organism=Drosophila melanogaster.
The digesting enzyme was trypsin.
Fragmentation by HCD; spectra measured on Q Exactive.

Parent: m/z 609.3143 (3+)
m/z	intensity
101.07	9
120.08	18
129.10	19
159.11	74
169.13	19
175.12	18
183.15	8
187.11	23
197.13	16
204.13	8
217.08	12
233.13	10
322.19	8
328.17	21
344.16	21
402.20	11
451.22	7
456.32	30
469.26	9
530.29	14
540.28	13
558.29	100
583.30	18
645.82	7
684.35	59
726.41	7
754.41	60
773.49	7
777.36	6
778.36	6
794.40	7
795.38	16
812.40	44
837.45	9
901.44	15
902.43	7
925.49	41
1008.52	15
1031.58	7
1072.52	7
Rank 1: KGTDGVPVM(+15.99)LQTNFFR
Assignment confidence: near certain, 99%
Formula: C81H128N22O24S | Calculated monoisotopic mass: 1824.9193 Da | Precursor mass error: +1.0 ppm | Cleavages seen: 11 of 15 | Organism: Drosophila melanogaster | Neutral mass: 1824.921 Da
Assigned peaks: 175.12 y(1) +R, 322.19 y(2) +F, 469.26 y(3) +F, 583.30 y(4) +N, 684.35 y(5) +T, 812.40 y(6) +Q, 925.49 y(7) +L, 1072.52 y(8) +M(+15.99), 402.20 b(4), 558.29 b(6) +GV, 328.17 b(7)(2+) +P, 754.41 b(8) +V, 901.44 b(9) +M(+15.99), 451.22 b(9)(2+), 794.40 y(6)-H2O, 795.38 y(6)-NH3, 1008.52 y(8)-CH4SO, 540.28 b(6)-H2O, 837.45 b(9)-CH4SO, 530.29 a(6), 726.41 a(8), 169.13 int VP-CO, 197.13 int VP, 217.08 int TD, 344.16 int PVM(+15.99), 101.07 imm Q, 120.08 imm F